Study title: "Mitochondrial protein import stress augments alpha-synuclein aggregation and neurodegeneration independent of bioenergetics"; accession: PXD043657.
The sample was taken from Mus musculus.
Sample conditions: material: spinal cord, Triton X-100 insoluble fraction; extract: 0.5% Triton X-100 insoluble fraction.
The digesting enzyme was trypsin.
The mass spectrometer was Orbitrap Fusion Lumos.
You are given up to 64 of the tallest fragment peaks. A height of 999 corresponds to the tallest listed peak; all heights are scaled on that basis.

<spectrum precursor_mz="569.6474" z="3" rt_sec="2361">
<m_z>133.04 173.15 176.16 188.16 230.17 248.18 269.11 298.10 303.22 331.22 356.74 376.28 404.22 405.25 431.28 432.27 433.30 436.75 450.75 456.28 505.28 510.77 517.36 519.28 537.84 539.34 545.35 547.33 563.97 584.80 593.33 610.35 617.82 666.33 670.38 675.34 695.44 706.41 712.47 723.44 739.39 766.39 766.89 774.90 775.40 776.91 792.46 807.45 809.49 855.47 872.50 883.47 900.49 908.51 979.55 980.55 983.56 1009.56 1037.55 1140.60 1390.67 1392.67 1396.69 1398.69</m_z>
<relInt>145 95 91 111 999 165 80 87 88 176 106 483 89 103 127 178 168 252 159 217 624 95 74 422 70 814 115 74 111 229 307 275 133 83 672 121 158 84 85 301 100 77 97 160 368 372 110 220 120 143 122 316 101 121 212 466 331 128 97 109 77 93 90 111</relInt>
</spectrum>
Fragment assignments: immonium C(cam) at 133.04 | tag ion at 230.17 | y1 at 376.28 | y4++ at 404.22 | b6++ at 450.75 | b2-NH3 at 456.28 | b7-NH3++ at 510.77 | b7++ at 519.28 | y2 at 539.34 | precursor-NH3+++ at 563.97 | b8++ at 584.80 | b4-NH3 at 610.35 | y8++ at 617.82 | b9++ at 666.33 | y3 at 670.38 | b5-NH3 at 723.44 | a6 at 872.50 | b6-NH3 at 883.47 | b6 at 900.49 | a7 at 1009.56 | b7 at 1037.55
Match: [TMT6plex]-SRPGLC[Carbamidomethyl]HMYK[TMT6plex] (confidence 0.99)
PTMs: a TMT 6/10/11-plex tag on the N-terminus, carbamidomethylation on C6 and a TMT 6/10/11-plex tag on K10
Chemical formula: C69[13C]8H125N19[15N]2O18S2
Error: +2.4 ppm
Matched intensity: 46%
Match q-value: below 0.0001
Species: Mus musculus
Precursor neutral mass: 1705.920 Da
Order not shown by the fragments: S1-R2, P3-C6